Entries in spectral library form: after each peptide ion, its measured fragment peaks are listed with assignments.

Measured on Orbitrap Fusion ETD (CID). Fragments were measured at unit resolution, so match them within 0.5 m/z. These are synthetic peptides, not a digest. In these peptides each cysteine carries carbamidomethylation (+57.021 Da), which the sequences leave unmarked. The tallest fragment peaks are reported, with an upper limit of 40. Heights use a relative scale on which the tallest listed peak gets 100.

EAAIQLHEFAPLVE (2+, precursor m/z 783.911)
310.19 4
334.18 4
457.28 42 y4
458.29 9 y4+i
528.29 7 y5
559.30 4
604.60 5
647.00 5
654.14 13
660.77 12 b12(2+)
661.45 15
674.71 4
675.35 5 y6
679.07 6
696.56 11
701.67 10
702.44 4
710.69 100 b13(2+) or y13-18(2+)
740.44 5
755.86 4
756.61 4
763.33 4 b7
766.21 14
767.27 8
772.32 4
775.16 11 p-18(2+)
1006.10 4
1009.55 7
1039.54 9 b9
1040.50 5 b9+i
1062.64 5
1092.56 5 b10-18
1093.59 6 b10-17
1110.59 53 b10
1111.55 38 b10+i
1112.57 7
1234.65 12
1235.61 4
1320.76 7 b12
1321.70 5 b12+i
Assignment confidence: confident, 99%

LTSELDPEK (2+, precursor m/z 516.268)
215.08 9 b2
373.22 13 y3
400.20 9
413.25 8 b4-18
427.29 8
431.30 10 b4
441.28 20
452.15 9
459.42 8
462.64 7
471.06 8
472.08 8
478.58 11
479.35 8
480.25 9
483.34 7
484.40 12
485.66 10
488.12 40 y4
494.22 9
495.01 10
496.22 8
498.30 88
499.19 13
500.20 10
501.34 8
502.30 10
504.40 15
507.00 100 p-18(2+)
507.71 44
509.95 33
601.37 7 y5
616.45 7
659.52 24 b6
660.36 7 b6+i
681.56 11
695.80 9
725.08 7
817.42 38 y7
818.35 9 y7+i
Assignment confidence: confident, 99%

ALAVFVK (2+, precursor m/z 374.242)
147.05 4 y1
157.01 27 a2
181.13 4
185.09 29 b2
207.95 3
209.07 3
211.13 3
227.11 6
243.11 3
245.02 3
256.10 5 b3
261.10 5
296.04 3
302.03 3
317.40 3
328.14 3
330.16 3
338.91 5
346.14 15
352.41 2
355.33 9 b4
356.20 18
357.18 6
358.99 3
359.85 3
364.97 21
365.85 6
367.73 6
368.42 4
393.34 4 y3
486.36 2
487.30 2
492.32 9 y4
502.28 3 b5
520.33 3
532.37 4
538.30 9
539.34 3
563.36 100 y5
564.30 16 y5+i
Assignment confidence: confident, 99%

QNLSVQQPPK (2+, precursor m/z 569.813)
331.14 4
339.14 4 b3-17
341.22 15 y3
448.84 3
468.33 3
469.33 6 y4
490.40 4
506.37 5
507.22 8
516.08 4
521.44 4
524.13 4
525.21 8 b5-17
533.44 4
537.50 6
538.33 5
539.29 4
541.81 12
542.83 4
547.38 4
548.37 7
551.29 18
552.18 17
553.10 7
554.27 4
555.30 4
556.19 4
557.86 11
560.69 100 p-18(2+)
561.47 37
563.51 11
597.40 9 y5
692.04 6
693.23 4
696.37 3 y6
720.97 4
781.40 7 b7-17
783.48 8 y7
798.44 4 b7
896.46 5 y8
Assignment confidence: confident, 99%